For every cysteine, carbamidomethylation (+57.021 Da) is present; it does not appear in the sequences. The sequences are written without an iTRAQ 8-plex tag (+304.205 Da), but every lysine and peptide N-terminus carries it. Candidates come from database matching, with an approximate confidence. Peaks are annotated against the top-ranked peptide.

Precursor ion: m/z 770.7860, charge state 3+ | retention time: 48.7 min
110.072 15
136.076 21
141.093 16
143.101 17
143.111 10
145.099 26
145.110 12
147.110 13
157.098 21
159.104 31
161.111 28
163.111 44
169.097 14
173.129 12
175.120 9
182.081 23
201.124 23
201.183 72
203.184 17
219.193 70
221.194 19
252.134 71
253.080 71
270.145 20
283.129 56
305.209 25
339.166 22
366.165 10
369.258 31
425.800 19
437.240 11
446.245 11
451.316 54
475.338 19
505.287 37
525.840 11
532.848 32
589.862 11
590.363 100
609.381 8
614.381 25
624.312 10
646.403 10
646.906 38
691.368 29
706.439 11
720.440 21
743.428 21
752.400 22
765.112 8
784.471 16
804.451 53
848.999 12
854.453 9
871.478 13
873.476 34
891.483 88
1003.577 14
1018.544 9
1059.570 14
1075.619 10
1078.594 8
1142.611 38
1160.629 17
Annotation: 451.316 y1 +K, 614.381 y2 +Y, 743.428 y3 +E, 871.478 y4 +Q, 1018.544 y5 +F, 369.258 b1++ +K, 425.800 b2++ +L, 475.338 b3++ +V, 532.848 b4++ +D, 590.363 b5++ +D, 646.906 b6++ +L, 720.440 b7++ +F, 784.471 b8++ +Q, 848.999 b9++ +E, 854.453 y4-NH3, 765.112 p-NH3+++, 136.076 imm. Y
Suggested sequence: KLVDDLFQEYK (99%)
Modified residues: only the fixed ones; Mass error: -1.6 ppm; Intensity explained: 27%; Neutral mass: 2309.336 Da; Peptide ends: one end was not made by the enzyme

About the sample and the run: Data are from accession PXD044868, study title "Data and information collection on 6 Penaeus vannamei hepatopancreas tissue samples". The sample originates from Penaeus vannamei. Experimental condition: material: hepatopancreas; treatment: white spot syndrome virus infection; time: 12 h post infection. Digestion: trypsin. Tandem mass spectra were obtained on Q Exactive HF.